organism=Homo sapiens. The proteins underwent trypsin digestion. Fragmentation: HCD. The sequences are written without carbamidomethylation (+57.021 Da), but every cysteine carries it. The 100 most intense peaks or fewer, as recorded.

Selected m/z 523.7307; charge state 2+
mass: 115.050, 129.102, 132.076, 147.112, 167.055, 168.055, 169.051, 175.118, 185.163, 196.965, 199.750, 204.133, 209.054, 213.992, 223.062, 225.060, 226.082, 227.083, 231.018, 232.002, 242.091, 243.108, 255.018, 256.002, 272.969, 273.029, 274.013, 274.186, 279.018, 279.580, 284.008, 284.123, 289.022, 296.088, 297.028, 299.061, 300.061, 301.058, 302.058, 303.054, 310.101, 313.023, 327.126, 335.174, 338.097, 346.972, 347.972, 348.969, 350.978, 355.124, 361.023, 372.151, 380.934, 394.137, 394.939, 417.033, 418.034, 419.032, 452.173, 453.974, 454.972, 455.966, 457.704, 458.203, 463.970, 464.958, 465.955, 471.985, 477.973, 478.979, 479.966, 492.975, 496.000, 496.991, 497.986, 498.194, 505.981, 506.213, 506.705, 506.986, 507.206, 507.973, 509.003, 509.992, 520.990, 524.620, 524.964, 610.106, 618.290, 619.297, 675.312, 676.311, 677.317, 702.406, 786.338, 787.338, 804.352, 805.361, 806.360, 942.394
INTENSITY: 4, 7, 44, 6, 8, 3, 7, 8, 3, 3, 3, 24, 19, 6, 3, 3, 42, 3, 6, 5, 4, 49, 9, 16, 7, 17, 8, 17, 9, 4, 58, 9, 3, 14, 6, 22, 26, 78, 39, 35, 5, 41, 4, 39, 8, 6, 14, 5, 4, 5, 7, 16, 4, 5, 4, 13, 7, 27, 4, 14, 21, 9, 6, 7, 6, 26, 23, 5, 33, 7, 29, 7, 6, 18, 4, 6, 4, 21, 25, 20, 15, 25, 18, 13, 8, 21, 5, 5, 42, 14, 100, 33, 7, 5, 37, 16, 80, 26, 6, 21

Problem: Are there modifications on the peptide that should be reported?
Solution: No, none.

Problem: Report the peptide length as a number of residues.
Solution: Residues: 10.

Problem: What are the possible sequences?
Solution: NQEGPGEMGK (0.99)

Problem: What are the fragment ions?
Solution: y1-H2O = 129.102, y1 = 147.112, y2 = 204.133, b2-NH3 = 226.082, b2-NH3 isotope = 227.083, b2 = 243.108, int(EGP) = 284.123, y3 = 335.174, b3-NH3 = 355.124, b3 = 372.151, y9-H2O^2 = 457.704, y6 = 618.290, y6 isotope = 619.297, y7 = 675.312, y7 isotope = 676.311, y7 2nd isotope = 677.317, y8-H2O = 786.338, y8-H2O isotope = 787.338, y8 = 804.352, y8 isotope = 805.361, y8 2nd isotope = 806.360

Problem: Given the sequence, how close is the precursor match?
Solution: Error in ppm: -2.9 (calculated m/z 523.7322).

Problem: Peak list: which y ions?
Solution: y1, y2, y3, y6, y7 and y8.

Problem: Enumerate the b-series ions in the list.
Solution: b2 and b3.